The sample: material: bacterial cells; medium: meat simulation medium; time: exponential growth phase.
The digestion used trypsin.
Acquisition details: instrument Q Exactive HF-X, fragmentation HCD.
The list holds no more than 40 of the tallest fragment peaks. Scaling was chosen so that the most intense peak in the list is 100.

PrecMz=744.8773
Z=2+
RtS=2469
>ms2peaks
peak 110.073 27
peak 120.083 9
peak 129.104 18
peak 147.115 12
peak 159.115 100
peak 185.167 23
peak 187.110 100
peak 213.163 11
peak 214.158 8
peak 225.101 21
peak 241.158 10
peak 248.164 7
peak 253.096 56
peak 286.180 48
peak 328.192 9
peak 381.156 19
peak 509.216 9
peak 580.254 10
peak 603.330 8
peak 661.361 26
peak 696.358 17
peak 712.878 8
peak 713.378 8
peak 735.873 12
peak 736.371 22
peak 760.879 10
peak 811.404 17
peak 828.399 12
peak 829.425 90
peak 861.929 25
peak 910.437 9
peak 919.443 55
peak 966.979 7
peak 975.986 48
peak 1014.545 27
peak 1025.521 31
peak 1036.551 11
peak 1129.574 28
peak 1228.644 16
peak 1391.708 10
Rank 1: DHQQAINFM[+15.9949]LQK (90%)
Mods: oxidation on M9
Theoretical neutral mass: 1487.7191 Da
Error: +14.1 ppm
Explained intensity: 21%
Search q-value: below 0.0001
Neutral mass: 1487.740 Da
Stretches of unproven order: D1-H2, I6-Q11
Labelled peaks:
- 110.07: immonium H
- 120.08: immonium F
- 129.10: y1-H2O
- 147.12: y1
- 225.10: a2
- 253.10: b2
- 381.16: b3
- 509.22: b4
- 580.25: b5
- 712.88: precursor-CH4SO++
- 713.38: precursor-CH4SO++ iso1
- 735.87: precursor-H2O++